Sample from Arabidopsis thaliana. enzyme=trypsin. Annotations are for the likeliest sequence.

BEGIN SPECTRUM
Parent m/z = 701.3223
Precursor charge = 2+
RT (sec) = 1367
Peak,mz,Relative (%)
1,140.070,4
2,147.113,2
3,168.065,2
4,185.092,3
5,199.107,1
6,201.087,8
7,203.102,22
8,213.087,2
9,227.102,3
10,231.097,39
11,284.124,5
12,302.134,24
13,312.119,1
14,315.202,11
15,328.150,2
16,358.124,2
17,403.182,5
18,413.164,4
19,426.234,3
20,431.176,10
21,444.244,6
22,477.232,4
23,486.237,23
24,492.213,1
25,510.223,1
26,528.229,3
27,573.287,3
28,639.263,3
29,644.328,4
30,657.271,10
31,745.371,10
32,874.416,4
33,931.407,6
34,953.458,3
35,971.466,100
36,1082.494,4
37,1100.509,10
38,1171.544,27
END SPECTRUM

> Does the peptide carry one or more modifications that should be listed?
None to report.

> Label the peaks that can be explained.
147.113 (y1 +K); 315.202 (y3 +PA); 444.244 (y4 +E); 573.287 (y5 +E); 644.328 (y6 +A); 745.371 (y7 +T); 874.416 (y8 +E); 971.466 (y9 +P); 486.237 (y9^2); 1100.509 (y10 +E); 1171.544 (y11 +A); 231.097 (b2 +TE); 302.134 (b3 +A); 431.176 (b4 +E); 528.229 (b5 +P); 657.271 (b6 +E); 426.234 (y4-18); 953.458 (y9-18); 477.232 (y9-18^2); 1082.494 (y10-18); 213.087 (b2-18); 284.124 (b3-18); 413.164 (b4-18); 510.223 (b5-18); 639.263 (b6-18); 203.102 (a2); 403.182 (a4); 199.107 (internal-EP-28); 201.087 (internal-EA); 227.102 (internal-EP); 328.150 (internal-PET)

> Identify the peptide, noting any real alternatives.
- TEAEPETAEEPAK (confidence 99%)

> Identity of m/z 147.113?
mz=147.113; ion=y1; description=the last residue (K), charge 1+

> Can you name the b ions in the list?
b2, b3, b4, b5 and b6.

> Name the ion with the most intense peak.
At m/z 971.466: y9, corresponding to the last 9 residues (PETAEEPAK), charge 1+.

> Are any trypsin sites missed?
No site was missed.